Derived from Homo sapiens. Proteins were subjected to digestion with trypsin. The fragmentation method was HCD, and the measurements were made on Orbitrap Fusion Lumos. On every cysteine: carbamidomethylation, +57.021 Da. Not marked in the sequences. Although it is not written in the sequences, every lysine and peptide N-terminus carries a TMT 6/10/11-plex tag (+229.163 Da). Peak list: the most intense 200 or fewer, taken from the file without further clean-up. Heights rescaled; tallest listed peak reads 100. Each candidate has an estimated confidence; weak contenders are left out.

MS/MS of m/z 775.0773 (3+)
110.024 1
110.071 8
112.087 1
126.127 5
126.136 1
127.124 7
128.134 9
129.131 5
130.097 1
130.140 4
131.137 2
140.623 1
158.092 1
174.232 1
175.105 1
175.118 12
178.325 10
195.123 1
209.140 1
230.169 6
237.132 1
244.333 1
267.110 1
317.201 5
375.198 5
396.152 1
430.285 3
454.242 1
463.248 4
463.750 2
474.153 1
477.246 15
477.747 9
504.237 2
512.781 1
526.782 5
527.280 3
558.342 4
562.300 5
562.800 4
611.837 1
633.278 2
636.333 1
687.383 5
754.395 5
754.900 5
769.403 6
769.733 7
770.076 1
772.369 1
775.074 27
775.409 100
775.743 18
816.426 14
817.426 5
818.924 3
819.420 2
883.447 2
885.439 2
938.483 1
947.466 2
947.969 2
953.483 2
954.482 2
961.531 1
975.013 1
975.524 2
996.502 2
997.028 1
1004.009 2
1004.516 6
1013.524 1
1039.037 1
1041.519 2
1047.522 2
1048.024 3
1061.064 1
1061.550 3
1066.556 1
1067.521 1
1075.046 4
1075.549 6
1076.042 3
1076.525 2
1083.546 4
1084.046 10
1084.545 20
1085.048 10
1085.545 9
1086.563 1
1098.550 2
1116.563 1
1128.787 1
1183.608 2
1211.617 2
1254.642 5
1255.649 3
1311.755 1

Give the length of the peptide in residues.
Peptide length = 18 residues.

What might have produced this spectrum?
SLQEEHVAVAQLREEAER [confident]

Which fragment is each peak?
imm H: 110.071
imm R-17: 112.087
reporter ion: 126.127
reporter ion: 126.136
reporter ion: 127.124
reporter ion: 128.134
reporter ion: 129.131
reporter ion: 130.140
reporter ion: 131.137
y(1)-17: 158.092
y(1): 175.118
int HV-28: 209.140
whole tag: 230.169
int HV: 237.132
b(1): 317.201
y(3): 375.198
int EEH: 396.152
b(2): 430.285
b(6)(2+): 477.246
b(6)(2+)+i: 477.747
y(4): 504.237
b(7)(2+): 526.782
b(7)(2+)+i: 527.280
b(3): 558.342
b(8)(2+): 562.300
b(8)(2+)+i: 562.800
b(9)(2+): 611.837
y(5): 633.278
y(11)(2+): 636.333
b(4): 687.383
y(13)(2+): 754.395
y(13)(2+)+i: 754.900
precursor-17(3+): 769.403
precursor-17(3+)+i: 769.733
y(6)-17: 772.369
precursor(3+): 775.074
b(5): 816.426
b(5)+i: 817.426
y(14)(2+): 818.924
y(14)(2+)+i: 819.420
y(15)(2+): 883.447
y(7)-17: 885.439
y(16)(2+): 947.466
y(16)(2+)+i: 947.969
b(6): 953.483
b(6)+i: 954.482
b(15)(2+): 975.013
b(15)(2+)+i: 975.524
y(17)(2+): 1004.009
b(17)-17(2+): 1066.556
b(17)(2+): 1075.046
b(17)(2+)+i: 1075.549
b(17)(2+)+2i: 1076.042
y(9)-18: 1083.546
y(9)-17: 1084.545
y(9)-17+i: 1085.545
y(10)-17: 1183.608
y(11)-17: 1254.642
y(11)-17+i: 1255.649

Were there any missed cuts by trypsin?
1, located after R13.

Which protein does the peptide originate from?
Plectin (PLEC, Q15149), residues 1732 to 1749.

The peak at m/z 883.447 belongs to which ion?
That peak, m/z 883.447, is y(15)(2+): the last 15 residues (EEHVAVAQLREEAER), charge 2+.

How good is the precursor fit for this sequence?
Calculated m/z: 775.0783; error: -1.3 ppm.